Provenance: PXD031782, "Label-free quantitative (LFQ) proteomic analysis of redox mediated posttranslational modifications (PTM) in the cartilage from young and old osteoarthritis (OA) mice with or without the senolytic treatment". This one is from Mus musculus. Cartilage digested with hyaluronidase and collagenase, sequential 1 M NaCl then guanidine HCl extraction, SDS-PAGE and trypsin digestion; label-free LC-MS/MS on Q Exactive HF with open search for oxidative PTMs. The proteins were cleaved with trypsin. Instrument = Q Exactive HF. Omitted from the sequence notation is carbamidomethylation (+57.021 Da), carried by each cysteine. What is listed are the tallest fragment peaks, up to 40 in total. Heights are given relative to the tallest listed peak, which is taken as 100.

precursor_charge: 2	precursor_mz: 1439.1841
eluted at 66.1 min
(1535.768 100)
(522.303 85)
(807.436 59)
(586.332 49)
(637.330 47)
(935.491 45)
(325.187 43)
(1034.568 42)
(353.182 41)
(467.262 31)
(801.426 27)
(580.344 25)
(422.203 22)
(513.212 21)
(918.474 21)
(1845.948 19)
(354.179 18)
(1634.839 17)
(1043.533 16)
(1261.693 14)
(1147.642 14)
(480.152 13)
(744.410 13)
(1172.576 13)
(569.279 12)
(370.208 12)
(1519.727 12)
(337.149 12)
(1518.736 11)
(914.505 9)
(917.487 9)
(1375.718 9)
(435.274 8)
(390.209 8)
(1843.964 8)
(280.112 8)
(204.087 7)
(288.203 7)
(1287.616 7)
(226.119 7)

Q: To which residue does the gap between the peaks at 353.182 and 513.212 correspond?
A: That is a gap of 160.030, so it matches cysteine (C) with carbamidomethylation (residue mass 160.031).

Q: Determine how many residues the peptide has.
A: 27 amino acid residues.

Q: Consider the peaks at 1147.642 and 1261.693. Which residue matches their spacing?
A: Here the gap is 114.051, a match for asparagine (N) with its residue mass of 114.043.

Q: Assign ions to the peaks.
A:
288.203  y(2) +IR
435.274  y(3) +F
522.303  y(4) +S
637.330  y(5) +D
807.436  y(7) +GI
935.491  y(8) +Q
1034.568  y(9) +V
1147.642  y(10) +L
1261.693  y(11) +N
1375.718  y(12) +N
1535.768  y(13) +C
1634.839  y(14) +V
353.182  b(4)
513.212  b(5) +C
917.487  y(8)-H2O
918.474  y(8)-NH3
1518.736  y(13)-NH3
325.187  a(4)
480.152  int(CFGD)
1519.727  y(13)-NH3 13C

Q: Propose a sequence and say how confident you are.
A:
* (pyro)-QAGICFGDSGGPLVCNNLVQGIDSFIR - confident

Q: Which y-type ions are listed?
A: y2, y3, y4, y5, y7, y8, y9, y10, y11, y12, y13 and y14.

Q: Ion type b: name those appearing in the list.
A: b4 and b5.